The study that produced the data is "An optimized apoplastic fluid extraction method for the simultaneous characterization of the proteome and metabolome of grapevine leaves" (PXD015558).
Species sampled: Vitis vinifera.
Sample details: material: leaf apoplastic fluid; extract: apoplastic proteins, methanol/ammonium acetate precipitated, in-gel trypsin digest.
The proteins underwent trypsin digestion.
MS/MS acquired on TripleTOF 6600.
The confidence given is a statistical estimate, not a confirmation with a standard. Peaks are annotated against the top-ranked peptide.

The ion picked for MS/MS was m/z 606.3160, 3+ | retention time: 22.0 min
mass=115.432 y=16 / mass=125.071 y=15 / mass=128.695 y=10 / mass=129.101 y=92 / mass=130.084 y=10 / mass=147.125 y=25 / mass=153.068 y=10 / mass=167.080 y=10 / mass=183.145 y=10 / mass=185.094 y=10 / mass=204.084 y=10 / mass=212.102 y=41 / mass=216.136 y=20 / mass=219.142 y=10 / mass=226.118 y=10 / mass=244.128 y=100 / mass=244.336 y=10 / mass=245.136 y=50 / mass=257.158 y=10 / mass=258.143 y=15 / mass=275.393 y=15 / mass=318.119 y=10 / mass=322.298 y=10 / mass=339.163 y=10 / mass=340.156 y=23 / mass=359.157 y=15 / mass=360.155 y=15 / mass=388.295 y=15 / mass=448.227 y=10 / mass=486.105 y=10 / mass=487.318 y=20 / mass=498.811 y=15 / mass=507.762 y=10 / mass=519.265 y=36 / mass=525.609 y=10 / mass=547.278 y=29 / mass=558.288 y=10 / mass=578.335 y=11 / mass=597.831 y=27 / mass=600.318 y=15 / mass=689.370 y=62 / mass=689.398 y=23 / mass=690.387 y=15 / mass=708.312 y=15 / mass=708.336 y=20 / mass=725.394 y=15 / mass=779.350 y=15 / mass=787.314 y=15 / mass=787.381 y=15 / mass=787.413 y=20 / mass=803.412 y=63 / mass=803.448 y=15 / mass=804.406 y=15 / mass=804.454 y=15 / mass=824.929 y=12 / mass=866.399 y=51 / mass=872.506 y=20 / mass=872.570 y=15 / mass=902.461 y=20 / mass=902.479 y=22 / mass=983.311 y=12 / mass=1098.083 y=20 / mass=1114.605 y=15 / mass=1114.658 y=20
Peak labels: 216.136: a3; 226.118: b3-H2O; 244.128: b3; 318.119: y2-NH3; 448.227: y3; 507.762: b10++; 519.265: y4; 558.288: b6; 600.318: prec-H2O+++; 689.370: y6; 787.413: y14++; 803.412: y7; 804.406: y7 isotope; 902.479: y8
Suggested sequence: GSVGEKNDKVNGLALC[Carbamidomethyl]R 99%
Mods: carbamidomethylation on C16; Precursor error: +0.0 ppm; Explained intensity: 30%; Bond coverage: 7 of 16